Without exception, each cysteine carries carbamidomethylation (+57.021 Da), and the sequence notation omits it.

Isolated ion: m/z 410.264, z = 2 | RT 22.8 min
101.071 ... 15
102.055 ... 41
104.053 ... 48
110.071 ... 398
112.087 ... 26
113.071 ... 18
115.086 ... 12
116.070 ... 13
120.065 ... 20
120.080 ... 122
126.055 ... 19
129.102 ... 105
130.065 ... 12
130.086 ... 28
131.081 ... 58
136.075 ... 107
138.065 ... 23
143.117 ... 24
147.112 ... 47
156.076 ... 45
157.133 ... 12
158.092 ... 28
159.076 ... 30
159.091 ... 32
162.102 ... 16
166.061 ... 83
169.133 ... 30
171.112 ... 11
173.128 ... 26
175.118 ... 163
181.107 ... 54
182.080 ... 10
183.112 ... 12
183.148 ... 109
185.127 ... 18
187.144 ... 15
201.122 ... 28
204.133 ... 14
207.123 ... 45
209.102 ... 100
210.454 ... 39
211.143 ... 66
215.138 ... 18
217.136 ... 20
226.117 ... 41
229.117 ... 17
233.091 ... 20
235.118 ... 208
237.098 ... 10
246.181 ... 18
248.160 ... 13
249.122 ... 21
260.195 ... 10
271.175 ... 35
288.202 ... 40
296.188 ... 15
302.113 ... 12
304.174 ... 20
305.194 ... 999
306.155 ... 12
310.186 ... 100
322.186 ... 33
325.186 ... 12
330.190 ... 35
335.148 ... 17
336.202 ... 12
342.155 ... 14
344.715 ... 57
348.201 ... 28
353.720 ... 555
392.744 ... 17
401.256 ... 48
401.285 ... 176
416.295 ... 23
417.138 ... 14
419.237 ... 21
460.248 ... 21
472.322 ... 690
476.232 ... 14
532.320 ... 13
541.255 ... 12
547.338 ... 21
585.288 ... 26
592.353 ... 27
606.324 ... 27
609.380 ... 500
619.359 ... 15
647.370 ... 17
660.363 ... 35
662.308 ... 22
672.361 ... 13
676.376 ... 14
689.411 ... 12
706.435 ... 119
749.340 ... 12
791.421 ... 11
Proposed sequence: HAPLLIR
Confidence: high, 85%
Theoretical neutral mass: 818.5127 Da; Explained intensity: 17%; Cleavages seen: 5 of 6; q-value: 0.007; From protein: Uncharacterized protein LOC116292226 (LOC116292226, A0A6P8HHP9); Measured neutral mass: 818.513 Da; Order not shown by the fragments: H1-A2
Explained peaks:
110.071  Imm-H
112.087  Imm-R-NH3
158.092  y1-NH3
175.118  y1
181.107  a2
209.102  b2
271.175  y2-NH3
288.202  y2
306.155  b3
401.256  prec-H2O^2+
401.285  y3
419.237  b4
532.320  b5

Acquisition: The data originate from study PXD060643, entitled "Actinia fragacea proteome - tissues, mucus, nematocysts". The sample was prepared from Actinia fragacea. The sample: extract: SDT buffer protein extract, trypsin digest. The proteins were cleaved with trypsin. The instrument was Q Exactive HF.